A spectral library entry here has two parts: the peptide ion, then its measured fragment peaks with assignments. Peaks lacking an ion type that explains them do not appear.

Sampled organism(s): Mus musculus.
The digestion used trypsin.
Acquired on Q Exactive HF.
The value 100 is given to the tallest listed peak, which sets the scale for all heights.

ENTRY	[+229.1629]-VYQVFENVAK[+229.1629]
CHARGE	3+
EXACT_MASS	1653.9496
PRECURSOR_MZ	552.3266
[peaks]
#1 101.072, 5 imm. Q
#2 102.056, 5 imm. E
#3 120.081, 100 imm. F
#4 136.076, 5 imm. Y
#5 226.083, 5 internal EN-18
#6 230.171, 40 intact tag
#7 244.093, 4 internal EN
#8 249.124, 5 internal FE-28
#9 277.119, 8 internal FE
#10 301.244, 10 a1
#11 329.239, 27 b1
#12 376.276, 35 y1
#13 391.163, 1 internal FEN
#14 447.314, 81 y2
#15 464.308, 2 a2
#16 492.303, 37 b2
#17 546.382, 10 y3
#18 592.367, 18 a3
#19 620.362, 94 b3
#20 643.400, 4 y4-17
#21 660.425, 9 y4
#22 691.434, 14 a4
#23 719.430, 47 b4
#24 772.444, 4 y5-17
#25 789.468, 2 y5
#26 838.504, 2 a5
#27 866.499, 9 b5
#28 995.538, 6 b6
#29 1109.583, 1 b7
#30 1110.584, 1 b7 iso1
How sure: very high, 99%

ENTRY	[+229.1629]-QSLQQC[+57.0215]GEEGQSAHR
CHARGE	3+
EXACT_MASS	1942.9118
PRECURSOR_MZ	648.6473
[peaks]
#1 101.072, 47 imm. Q
#2 102.056, 11 imm. E
#3 110.072, 39 imm. H
#4 133.043, 23 imm. C(cam)
#5 158.093, 11 y1-17
#6 175.119, 62 y1
#7 187.072, 12 internal GE
#8 230.171, 83 intact tag
#9 295.152, 14 y2-17
#10 312.179, 16 y2
#11 330.234, 8 a1
#12 358.229, 38 b1
#13 383.216, 10 y3
#14 417.267, 10 a2
#15 427.251, 19 b2-18
#16 445.262, 100 b2
#17 470.249, 21 y4
#18 530.351, 25 a3
#19 540.336, 13 b3-18
#20 558.346, 88 b3
#21 638.301, 10 y6-17
#22 655.328, 52 y6
#23 658.412, 13 a4
#24 686.405, 64 b4
#25 766.362, 11 y7-18
#26 784.370, 28 y7
#27 814.465, 20 b5
#28 913.414, 10 y8
#29 970.432, 40 y9
#30 1130.467, 15 y10
How sure: very high, 99%

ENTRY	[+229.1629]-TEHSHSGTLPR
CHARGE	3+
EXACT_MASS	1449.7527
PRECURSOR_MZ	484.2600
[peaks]
#1 102.056, 2 imm. E
#2 110.072, 100 imm. H
#3 112.087, 5 imm. R-17
#4 158.093, 8 y1-17
#5 175.119, 15 y1
#6 197.103, 6 internal HS-28
#7 207.088, 4 internal HS-18
#8 225.099, 10 internal HS
#9 228.098, 2 internal SGT-18
#10 230.170, 14 intact tag
#11 246.109, 5 internal SGT
#12 255.145, 27 y2-17
#13 272.172, 9 y2
#14 299.163, 5 b3^2
#15 303.224, 2 a1
#16 331.218, 10 b1
#17 333.675, 2 b4-18^2
#18 375.206, 3 y7-18^2
#19 385.256, 2 y3
#20 432.266, 10 a2
#21 442.251, 2 b2-18
#22 460.261, 37 b2
#23 486.305, 3 y4
#24 524.756, 3 b8-18^2
#25 543.326, 12 y5
#26 569.326, 12 a3
#27 597.320, 15 b3
#28 612.348, 3 y6-18
#29 630.358, 32 y6
#30 656.356, 6 a4
#31 666.343, 6 b4-18
#32 684.353, 6 b4
#33 767.416, 5 y7
#34 854.449, 3 y8
How sure: very high, 99%